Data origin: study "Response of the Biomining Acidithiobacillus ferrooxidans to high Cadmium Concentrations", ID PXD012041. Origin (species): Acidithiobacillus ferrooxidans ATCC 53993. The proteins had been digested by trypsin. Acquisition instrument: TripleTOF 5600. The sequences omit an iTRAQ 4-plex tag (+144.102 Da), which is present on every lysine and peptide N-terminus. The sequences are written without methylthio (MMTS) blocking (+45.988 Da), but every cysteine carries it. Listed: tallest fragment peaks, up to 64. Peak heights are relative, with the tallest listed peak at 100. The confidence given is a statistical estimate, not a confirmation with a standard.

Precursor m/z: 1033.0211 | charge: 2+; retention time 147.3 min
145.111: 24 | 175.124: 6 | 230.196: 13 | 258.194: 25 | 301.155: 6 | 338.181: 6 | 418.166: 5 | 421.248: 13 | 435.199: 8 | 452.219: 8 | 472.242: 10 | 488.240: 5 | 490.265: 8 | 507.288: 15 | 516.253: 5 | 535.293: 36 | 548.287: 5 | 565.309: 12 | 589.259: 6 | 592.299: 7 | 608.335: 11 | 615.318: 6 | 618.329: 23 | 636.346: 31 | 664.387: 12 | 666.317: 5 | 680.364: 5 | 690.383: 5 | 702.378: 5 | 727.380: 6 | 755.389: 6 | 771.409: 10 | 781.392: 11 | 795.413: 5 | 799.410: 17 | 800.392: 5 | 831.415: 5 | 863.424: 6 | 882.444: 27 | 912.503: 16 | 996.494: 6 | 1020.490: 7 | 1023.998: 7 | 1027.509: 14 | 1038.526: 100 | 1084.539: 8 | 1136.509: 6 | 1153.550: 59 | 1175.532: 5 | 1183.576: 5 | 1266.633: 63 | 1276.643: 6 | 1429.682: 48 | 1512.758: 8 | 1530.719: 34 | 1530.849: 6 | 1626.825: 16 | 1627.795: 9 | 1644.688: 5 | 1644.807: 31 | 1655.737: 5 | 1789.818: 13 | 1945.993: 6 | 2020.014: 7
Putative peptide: IYNTYIDGVSMVLNYR - high, 99%
Theoretical neutral mass: 2064.0472 Da; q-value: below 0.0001; Residues the ladder does not order: Y15-R16
Ion assignments:
y9+	1038.526
y11+	1266.633
y10+	1153.550
b3+	535.293
y14+	1644.807
b4+	636.346
y7+	882.444
b1+	258.194
b4-H2O+	618.329
b5+	799.410
y14-H2O+	1626.825
b6+	912.503
b7+	1027.509
a1+	230.196
y4+	565.309
y5+	664.387
b5-H2O+	781.392
a5+	771.409
y14-NH3+	1627.795
b8+	1084.539
y3+	452.219
y13-H2O+	1512.758
int(VLNY)	490.265
y3-NH3+	435.199
y2+	338.181
y6+	795.413
y4-NH3+	548.287